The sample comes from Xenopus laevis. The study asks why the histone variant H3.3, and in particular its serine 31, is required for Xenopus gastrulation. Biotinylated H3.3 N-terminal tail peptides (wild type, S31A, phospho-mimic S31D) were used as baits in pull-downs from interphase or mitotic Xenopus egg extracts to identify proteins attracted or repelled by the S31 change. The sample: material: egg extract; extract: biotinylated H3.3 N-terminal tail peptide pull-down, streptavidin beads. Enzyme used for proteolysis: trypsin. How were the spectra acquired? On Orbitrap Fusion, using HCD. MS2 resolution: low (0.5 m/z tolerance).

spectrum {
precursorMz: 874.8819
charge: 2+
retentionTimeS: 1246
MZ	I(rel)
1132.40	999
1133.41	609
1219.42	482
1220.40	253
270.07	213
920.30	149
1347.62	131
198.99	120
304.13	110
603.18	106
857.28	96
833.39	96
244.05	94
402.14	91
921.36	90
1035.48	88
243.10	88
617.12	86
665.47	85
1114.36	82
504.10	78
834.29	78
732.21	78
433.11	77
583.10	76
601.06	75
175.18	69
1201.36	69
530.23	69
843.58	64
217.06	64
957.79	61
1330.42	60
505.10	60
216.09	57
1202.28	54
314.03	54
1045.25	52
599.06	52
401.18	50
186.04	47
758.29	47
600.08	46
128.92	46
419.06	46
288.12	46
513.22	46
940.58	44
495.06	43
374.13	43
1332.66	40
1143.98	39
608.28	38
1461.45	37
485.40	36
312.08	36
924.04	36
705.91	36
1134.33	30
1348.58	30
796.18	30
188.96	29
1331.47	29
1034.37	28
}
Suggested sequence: DTANQSPDSTEVAEER (99%)
Chemical formula: C68H109N21O33
Calculated mass: 1747.7497 Da
Precursor error: -0.2 ppm
Bond coverage: 13 of 15
Measured neutral mass: 1747.749 Da
Stretches of unproven order: D1-T2, E15-R16
Peak annotations: y2 +ER = 304.13, y3 +E = 433.11, y4 +A = 504.10, y5 +V = 603.18, y6 +E = 732.21, y7 +T = 833.39, y8 +S = 920.30, y9 +D = 1035.48, y10 +P = 1132.40, y11 +S = 1219.42, y12 +Q = 1347.62, y13 +N = 1461.45, b2 +DT = 217.06, b3 +A = 288.12, b4 +N = 402.14, b5 +Q = 530.23, b6 +S = 617.12, y10-H2O = 1114.36, y11-H2O = 1201.36, y12-NH3 = 1330.42, y12-H2O²⁺ = 665.47, b2-H2O = 198.99, b3-H2O = 270.07, b5-NH3 = 513.22, b6-H2O = 599.06, a2 = 188.96, a4 = 374.13, y8 13C = 921.36, y10 13C = 1133.41, y11-H2O 13C = 1202.28, y11 13C = 1220.40, y12-NH3 13C = 1331.47, y12 13C = 1348.58